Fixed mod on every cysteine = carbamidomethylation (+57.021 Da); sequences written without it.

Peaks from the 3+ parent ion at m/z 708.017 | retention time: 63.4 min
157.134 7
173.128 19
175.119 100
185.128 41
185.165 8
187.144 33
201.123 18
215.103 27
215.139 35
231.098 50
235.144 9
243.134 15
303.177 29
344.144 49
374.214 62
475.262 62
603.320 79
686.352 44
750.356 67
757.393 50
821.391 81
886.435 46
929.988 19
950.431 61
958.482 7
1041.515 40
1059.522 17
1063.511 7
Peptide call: VN[+0.9840]Q[+0.9840]IGTLTETLEAM[+15.9949]QTAQR, 95%
PTMs: deamidation on N2, deamidation on Q3 and oxidation on M14
Intensity explained: 88%
Backbone bonds with an ion: 11 of 18
Measured neutral mass: 2121.029 Da
Order not fixed by the main ion series: V1-N2, I4-T10
Peak labels:
ion	m/z
y1 +R	175.119
y2 +Q	303.177
y3 +A	374.214
y4 +T	475.262
y5 +Q	603.320
y6 +M[+15.9949]	750.356
y7 +A	821.391
y8 +E	950.431
y9 +L	1063.511
b2 +VN[+0.9840]	215.103
b3 +Q[+0.9840]	344.144
b10	1059.522
y6-CH4SO	686.352
y7-CH4SO	757.393
y8-CH4SO	886.435
b10-H2O	1041.515
internal TL-CO	187.144
internal TL	215.139
internal TE	231.098
internal Q[+0.9840]I	243.134

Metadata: Protease: trypsin. Mass spectrometer used: Q Exactive HF.